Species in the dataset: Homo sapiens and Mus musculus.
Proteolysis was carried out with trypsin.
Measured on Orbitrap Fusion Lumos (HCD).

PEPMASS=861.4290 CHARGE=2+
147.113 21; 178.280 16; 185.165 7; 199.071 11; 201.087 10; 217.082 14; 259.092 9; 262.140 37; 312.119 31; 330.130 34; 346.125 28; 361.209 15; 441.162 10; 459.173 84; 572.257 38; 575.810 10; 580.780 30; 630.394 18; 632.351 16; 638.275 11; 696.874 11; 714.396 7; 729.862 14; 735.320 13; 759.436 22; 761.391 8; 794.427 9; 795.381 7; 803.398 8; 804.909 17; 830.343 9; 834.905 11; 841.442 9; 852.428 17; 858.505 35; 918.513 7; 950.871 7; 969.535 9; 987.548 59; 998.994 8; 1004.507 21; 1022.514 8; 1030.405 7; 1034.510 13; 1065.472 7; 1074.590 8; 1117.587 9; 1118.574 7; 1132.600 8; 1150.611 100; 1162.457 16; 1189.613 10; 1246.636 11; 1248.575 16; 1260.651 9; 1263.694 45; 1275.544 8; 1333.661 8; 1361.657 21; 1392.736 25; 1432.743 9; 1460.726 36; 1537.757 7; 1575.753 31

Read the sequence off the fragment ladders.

The precursor m/z of 861.4290 at charge 2+ translates to a neutral mass of 1720.843 Da.

The y ladder begins at 19.018 (water plus a proton) and is read from the C-terminus:
y1 147.113: +128.095 = K
y2 262.140: +115.027 = D
y3 361.209: +99.069 = V
y5 630.394: +269.185 = perhaps L/I + R (order unknown)
y6 759.436: +129.042 = E
y7 858.505: +99.069 = V
y8 987.548: +129.043 = E
y9 1150.611: +163.063 = Y
y10 1263.694: +113.083 = L/I
y11 1392.736: +129.042 = E
Remainder from the last y ion to MH+: 329.11 = residues not identified by this step

b ladder from the N-terminus, baseline proton = 1.007:
b2 201.087: +200.080 = perhaps A + E (order unknown)
b3 330.130: +129.043 = E
b4 459.173: +129.043 = E
b5 572.257: +113.084 = L/I
b6 735.320: +163.063 = Y
b? 1248.575: +513.255 = residues not identified by this step
b? 1361.657: +113.082 = L/I
b? 1460.726: +99.069 = V
b? 1575.753: +115.027 = D
Between the last b ion and the whole peptide (MH+ - H2O): 128.09 = K

The complement of y 630.394 lies 156.11 from b 1248.575: R

Combined: [200.080]EELYEVERLVDK. These steps give only the mass of each gap. L = Leu or Ile.

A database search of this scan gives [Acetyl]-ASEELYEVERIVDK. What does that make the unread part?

Gap 200.080 -> [Acetyl]-AS (200.080)
Its calculated mass is 1720.852 Da, and the precursor gives 1720.843.

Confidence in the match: 0.90
What each peak is: {"y1": 147.113, "internal-SE-H2O": 199.071, "b2": 201.087, "internal-SE": 217.082, "internal-EE": 259.092, "y2": 262.140, "b3-H2O": 312.119, "b3": 330.130, "internal-SEE": 346.125, "y3": 361.209, "b4-H2O": 441.162, "b4": 459.173, "b5": 572.257, "y9++": 575.810, "y5": 630.394, "y10++": 632.351, "y11++": 696.874, "b6": 735.320, "y6": 759.436, "y12++": 761.391, "y13++": 804.909, "parent-H2O++": 852.428, "y7": 858.505, "y8-H2O": 969.535, "y8": 987.548, "y9-H2O": 1132.600, "y9": 1150.611, "b10": 1248.575, "y10": 1263.694, "a11": 1333.661, "b11": 1361.657, "y11": 1392.736, "b12": 1460.726, "b13": 1575.753}